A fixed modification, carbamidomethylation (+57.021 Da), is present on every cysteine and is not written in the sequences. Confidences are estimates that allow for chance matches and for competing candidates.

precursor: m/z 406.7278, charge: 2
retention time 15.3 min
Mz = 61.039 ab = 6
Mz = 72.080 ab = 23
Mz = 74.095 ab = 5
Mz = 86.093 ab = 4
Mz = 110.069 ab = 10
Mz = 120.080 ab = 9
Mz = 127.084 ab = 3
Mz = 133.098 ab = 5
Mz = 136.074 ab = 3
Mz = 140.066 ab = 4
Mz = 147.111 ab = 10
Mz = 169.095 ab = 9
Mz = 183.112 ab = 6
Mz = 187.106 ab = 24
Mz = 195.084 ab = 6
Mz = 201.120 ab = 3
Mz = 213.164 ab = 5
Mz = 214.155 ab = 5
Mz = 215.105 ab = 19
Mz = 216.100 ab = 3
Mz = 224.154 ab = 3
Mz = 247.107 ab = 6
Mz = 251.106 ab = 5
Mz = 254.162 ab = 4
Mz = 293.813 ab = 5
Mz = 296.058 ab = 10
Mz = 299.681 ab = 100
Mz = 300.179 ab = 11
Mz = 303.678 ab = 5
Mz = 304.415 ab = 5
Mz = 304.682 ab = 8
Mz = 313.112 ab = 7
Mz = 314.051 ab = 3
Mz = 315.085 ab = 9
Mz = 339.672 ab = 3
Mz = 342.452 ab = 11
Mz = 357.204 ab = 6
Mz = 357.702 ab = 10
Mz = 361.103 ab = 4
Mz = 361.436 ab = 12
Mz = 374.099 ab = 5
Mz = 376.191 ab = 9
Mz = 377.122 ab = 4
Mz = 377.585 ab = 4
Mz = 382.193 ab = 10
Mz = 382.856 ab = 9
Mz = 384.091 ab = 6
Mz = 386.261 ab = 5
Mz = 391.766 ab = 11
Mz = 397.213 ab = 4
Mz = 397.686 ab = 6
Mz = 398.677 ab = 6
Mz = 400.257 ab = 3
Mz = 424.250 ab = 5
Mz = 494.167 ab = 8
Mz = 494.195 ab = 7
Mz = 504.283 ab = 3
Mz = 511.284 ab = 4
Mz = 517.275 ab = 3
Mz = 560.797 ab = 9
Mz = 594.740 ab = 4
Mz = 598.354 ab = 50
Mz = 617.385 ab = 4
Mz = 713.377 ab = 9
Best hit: VDPTGPVK
P(correct): 90%
Formula: C36H61N9O12
Share of listed intensity explained: 41%
Cleavages seen: 4 of 7
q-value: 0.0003
What each peak is: 72.080: V immonium, 147.111: y1, 187.106: a2, 215.105: b2, 299.681: y6++, 400.257: y4, 598.354: y6, 713.377: y7

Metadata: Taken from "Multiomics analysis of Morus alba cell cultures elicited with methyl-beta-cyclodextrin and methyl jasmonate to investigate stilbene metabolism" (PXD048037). Sample: Morus alba. Conditions of this sample: material: suspension culture cells; extract: total protein, phenol extraction, tryptic digest. Enzyme: trypsin. Recorded with CID fragmentation (instrument: 6550 iFunnel Q-TOF LC/MS).